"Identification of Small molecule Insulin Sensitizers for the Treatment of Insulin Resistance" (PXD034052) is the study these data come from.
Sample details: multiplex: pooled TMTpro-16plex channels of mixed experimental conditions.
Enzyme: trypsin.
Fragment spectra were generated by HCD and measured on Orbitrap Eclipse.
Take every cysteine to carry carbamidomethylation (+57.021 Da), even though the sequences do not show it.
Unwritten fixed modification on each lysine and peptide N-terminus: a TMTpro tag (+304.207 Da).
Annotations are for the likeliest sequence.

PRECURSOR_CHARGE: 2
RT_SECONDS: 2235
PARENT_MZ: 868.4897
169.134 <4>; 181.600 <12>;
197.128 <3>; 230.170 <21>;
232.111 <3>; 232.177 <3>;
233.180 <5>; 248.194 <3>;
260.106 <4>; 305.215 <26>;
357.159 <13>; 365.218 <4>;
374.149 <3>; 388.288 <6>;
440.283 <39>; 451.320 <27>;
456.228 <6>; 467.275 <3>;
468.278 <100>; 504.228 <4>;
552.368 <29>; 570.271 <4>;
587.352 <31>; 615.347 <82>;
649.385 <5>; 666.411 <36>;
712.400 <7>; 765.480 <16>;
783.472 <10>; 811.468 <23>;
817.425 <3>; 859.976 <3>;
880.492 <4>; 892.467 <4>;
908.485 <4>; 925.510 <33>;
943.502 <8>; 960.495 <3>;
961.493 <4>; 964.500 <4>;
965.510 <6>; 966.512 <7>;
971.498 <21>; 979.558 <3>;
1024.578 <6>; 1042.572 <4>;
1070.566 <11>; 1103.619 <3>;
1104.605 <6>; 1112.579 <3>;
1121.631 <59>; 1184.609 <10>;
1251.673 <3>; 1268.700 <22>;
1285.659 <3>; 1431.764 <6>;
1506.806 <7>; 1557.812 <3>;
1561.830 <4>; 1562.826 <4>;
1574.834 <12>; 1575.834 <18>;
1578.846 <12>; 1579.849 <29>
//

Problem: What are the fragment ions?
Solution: 468.278 b1 | 615.347 b2 | 1121.631 y7 | 440.283 a1 | 666.411 y3 | 925.510 y5 | 587.352 a2 | 552.368 y2 | 451.320 y1 | 305.215 tag ion | 811.468 b4 | 1268.700 y8 | 971.498 b5 | 765.480 y4 | 357.159 int PVC | 1070.566 b6 | 1184.609 b7 | 783.472 a4 | 943.502 a5 | 712.400 b3 | 1104.605 y7-NH3 | 456.228 int PVCV | 1024.578 y6 | 649.385 y3-NH3 | 570.271 int PVCVN | 908.485 y5-NH3 | 504.228 int FPVC | 169.134 int PV-CO | 1042.572 a6 | 260.106 int VC | 1285.659 b8 | 1251.673 y8-NH3 | 197.128 int PV | 1103.619 y7-H2O | 232.111 int VC-CO | 374.149 int CVN | 859.976 precursor-NH3²⁺

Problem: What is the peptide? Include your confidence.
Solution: {"YFPVCVNTK": "near certain, 99%"}

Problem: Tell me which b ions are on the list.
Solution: b1, b2, b3, b4, b5, b6, b7 and b8.

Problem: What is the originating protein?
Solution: WASH complex subunit 1 (Washc1, Q8VDD8), residues 141 to 149.

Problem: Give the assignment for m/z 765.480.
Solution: The ion y4 accounts for m/z 765.480: the last 4 residues (VNTK), charge 1+.